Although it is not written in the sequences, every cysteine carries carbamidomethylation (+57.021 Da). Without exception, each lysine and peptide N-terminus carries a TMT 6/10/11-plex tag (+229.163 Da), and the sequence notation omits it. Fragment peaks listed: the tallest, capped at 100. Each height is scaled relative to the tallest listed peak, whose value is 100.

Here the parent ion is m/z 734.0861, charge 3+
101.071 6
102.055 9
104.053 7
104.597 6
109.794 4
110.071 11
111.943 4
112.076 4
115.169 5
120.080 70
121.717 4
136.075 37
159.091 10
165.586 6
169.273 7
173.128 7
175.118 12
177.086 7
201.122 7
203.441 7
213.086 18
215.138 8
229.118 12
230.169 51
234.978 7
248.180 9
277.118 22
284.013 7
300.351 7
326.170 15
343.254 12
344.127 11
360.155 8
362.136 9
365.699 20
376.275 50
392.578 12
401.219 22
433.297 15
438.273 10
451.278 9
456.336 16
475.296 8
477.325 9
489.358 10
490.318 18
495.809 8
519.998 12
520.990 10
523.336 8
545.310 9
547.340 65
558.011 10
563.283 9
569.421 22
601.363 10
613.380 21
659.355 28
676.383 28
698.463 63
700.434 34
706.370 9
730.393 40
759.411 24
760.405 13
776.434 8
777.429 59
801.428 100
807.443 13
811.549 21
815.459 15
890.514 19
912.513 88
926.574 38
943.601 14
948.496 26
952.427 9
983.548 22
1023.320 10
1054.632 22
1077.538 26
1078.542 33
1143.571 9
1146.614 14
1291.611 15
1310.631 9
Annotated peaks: 175.12: y1 +R, 601.36: y5, 700.43: y6 +V, 815.46: y7 +D, 912.51: y8 +P, 983.55: y9 +A, 1146.61: y10 +Y, 343.25: b1 +L, 456.34: b2 +L, 569.42: b3 +L, 698.46: b4 +E, 811.55: b5 +L, 926.57: b6 +D, 1054.63: b7 +Q, 101.07: Q immonium, 102.06: E immonium, 136.08: Y immonium, 230.17: cleaved tag
Best hit: LLLELDQYAPDVAELIR
How sure: 0.99
Monoisotopic mass: 2199.2354 Da | Precursor error: +0.5 ppm | Explained intensity: 30% | Backbone bonds with an ion: 13 of 16 | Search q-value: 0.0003 | Protein: Phosphatidylinositol glycan anchor biosynthesis class U (PIGU, A0ABI7YPP5) | Protein positions: 165-181 | Taxon: Felis catus | Observed mass: 2199.236 Da | Residues the ladder does not order: A13-I16

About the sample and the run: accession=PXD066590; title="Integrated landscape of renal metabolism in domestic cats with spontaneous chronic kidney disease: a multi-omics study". Sample origin: Felis catus. Proteins were subjected to digestion with trypsin. Measured on Orbitrap Fusion Lumos.